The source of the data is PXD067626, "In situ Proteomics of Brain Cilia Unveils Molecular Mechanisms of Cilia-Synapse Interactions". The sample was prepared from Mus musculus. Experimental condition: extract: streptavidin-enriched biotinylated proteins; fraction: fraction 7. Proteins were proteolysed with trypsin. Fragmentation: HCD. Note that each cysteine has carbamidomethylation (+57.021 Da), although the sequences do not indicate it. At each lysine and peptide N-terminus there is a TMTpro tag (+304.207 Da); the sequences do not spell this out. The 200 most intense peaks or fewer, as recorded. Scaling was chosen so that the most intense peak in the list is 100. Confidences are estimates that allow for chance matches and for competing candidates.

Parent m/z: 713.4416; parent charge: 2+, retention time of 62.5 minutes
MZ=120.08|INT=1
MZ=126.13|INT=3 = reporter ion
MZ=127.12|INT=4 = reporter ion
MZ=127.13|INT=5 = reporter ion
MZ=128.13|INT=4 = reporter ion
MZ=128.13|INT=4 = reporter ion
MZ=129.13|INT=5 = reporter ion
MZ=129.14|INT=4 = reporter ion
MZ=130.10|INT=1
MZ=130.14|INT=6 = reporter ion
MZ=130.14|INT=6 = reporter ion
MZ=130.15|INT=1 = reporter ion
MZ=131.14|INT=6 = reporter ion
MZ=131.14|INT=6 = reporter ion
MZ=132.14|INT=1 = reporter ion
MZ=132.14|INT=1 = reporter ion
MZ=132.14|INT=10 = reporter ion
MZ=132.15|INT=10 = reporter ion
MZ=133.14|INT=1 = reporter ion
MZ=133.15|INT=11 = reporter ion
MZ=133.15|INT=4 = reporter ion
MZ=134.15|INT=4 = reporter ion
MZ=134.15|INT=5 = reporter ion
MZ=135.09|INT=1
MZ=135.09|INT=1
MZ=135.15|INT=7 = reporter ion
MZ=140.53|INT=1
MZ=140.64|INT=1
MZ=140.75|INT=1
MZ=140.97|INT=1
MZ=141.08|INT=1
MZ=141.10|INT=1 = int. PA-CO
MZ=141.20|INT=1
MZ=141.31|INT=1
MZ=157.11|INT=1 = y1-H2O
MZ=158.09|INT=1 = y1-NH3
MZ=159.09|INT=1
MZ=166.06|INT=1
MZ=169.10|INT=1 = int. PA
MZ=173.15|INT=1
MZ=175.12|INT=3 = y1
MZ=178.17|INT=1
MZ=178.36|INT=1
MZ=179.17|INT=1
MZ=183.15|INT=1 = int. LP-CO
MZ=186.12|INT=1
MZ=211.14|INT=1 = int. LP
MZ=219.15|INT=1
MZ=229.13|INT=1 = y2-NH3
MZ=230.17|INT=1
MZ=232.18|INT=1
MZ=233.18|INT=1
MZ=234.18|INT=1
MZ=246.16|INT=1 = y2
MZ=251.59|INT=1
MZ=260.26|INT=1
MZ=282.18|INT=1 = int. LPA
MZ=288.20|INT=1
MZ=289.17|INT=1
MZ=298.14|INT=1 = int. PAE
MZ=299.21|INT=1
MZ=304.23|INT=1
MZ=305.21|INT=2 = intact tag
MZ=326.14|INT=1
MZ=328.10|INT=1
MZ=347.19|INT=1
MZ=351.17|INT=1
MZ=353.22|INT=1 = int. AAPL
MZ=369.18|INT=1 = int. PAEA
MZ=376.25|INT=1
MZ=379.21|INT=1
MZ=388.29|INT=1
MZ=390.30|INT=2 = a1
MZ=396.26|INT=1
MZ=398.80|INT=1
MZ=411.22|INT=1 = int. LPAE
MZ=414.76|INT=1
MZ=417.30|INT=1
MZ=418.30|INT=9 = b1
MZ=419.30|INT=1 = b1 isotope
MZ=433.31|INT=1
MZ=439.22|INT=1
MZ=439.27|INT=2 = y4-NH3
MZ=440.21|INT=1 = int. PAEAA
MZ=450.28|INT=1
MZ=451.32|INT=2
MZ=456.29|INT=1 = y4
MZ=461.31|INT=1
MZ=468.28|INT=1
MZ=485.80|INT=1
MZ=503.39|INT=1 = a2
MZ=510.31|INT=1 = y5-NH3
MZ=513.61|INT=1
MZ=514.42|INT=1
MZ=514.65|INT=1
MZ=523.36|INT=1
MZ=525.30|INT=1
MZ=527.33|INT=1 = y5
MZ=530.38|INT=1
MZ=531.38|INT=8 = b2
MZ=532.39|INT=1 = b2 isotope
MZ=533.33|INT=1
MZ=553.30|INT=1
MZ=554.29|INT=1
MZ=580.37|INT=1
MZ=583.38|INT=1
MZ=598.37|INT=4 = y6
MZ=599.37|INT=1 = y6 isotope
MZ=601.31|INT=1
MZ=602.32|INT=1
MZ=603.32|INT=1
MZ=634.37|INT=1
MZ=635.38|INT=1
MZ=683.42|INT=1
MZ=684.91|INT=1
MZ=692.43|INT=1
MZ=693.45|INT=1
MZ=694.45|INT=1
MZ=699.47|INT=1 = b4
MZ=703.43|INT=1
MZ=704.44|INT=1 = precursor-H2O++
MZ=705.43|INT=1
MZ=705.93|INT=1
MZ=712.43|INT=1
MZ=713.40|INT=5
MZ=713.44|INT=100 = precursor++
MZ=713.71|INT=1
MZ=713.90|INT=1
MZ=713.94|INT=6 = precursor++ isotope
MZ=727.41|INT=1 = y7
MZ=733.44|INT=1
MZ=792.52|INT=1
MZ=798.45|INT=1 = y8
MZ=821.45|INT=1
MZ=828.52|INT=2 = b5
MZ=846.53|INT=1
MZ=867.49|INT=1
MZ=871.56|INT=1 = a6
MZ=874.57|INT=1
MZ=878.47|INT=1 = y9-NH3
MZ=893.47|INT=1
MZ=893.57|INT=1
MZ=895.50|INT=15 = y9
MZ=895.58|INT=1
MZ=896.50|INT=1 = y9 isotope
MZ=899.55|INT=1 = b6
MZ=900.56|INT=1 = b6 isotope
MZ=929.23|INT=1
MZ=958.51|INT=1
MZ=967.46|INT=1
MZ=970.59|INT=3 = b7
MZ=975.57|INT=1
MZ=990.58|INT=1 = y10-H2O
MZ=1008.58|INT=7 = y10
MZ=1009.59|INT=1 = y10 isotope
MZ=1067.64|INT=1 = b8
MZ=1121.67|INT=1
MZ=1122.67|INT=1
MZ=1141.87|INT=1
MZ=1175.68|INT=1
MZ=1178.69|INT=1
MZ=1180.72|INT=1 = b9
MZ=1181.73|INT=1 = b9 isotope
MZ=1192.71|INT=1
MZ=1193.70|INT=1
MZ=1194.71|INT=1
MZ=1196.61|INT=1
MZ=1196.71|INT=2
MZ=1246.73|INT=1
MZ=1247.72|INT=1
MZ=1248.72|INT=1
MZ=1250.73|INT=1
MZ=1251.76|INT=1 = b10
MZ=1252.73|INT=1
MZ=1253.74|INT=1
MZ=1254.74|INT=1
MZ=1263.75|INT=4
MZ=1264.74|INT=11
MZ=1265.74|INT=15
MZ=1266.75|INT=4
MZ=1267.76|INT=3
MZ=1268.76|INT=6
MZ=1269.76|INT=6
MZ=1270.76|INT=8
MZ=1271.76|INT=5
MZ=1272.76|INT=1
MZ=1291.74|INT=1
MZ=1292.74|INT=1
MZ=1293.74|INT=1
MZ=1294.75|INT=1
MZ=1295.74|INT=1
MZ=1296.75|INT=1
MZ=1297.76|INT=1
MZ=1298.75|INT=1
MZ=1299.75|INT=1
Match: LLPAEAAPLAR [0.99]
Molecular formula: C59[13C]7H113N15[15N]2O17
Precursor mass error: +0.7 ppm
Intensity explained: 72%
Bond coverage: 10 of 10
Species: Mus musculus